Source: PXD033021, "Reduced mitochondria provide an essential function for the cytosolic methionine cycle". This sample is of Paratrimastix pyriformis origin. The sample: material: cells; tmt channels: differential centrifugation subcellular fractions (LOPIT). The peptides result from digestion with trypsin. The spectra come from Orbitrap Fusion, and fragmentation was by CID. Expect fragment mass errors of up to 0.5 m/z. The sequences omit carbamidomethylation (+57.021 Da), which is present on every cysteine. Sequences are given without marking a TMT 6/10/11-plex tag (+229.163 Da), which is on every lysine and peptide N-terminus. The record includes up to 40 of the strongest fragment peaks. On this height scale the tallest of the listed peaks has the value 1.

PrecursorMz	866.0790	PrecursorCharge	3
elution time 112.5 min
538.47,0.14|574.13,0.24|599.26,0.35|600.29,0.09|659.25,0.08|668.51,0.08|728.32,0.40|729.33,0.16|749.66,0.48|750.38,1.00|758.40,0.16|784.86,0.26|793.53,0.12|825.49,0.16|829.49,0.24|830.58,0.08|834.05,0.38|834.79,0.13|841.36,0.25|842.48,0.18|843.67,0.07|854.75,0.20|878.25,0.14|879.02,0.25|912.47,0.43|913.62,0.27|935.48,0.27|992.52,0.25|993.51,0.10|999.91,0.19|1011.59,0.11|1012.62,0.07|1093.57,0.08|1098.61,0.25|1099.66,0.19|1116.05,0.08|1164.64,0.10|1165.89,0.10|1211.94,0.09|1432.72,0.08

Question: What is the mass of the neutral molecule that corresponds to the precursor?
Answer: 2595.215 Da, obtained as 3 × (m/z − 1.00728).

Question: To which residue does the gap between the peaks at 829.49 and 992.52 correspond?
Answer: Spacing 163.03 -> tyrosine (Y), residue mass 163.06.

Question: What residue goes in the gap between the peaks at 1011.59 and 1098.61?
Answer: Measured gap 87.02 versus residue mass 87.03: a match to serine (S).

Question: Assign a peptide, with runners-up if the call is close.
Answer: EEGNVAYTAGNYSVALECYTR
Confidence: secure

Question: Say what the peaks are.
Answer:
  749.66 b(12)++
  912.47 y(7)
  728.32 y(5)
  834.05 b(14)-H2O++
  599.26 y(4)
  913.62 y(7) M+1
  992.52 b(7)
  1098.61 y(9)
  841.36 y(6)
  829.49 b(6)
  1099.66 y(9) M+1
  999.91 b(17)++
  729.33 y(5) M+1
  758.40 b(5)
  793.53 b(13)++
  1011.59 y(8)
  1164.64 b(9)
  1211.94 b(20)++
  600.29 y(4) M+1
  659.25 b(4)
  668.51 b(11)++
  1093.57 b(8)
  830.58 b(6) M+1
  1432.72 y(12)
  1012.62 y(8) M+1

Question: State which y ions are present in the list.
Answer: y4, y5, y6, y7, y8, y9 and y12.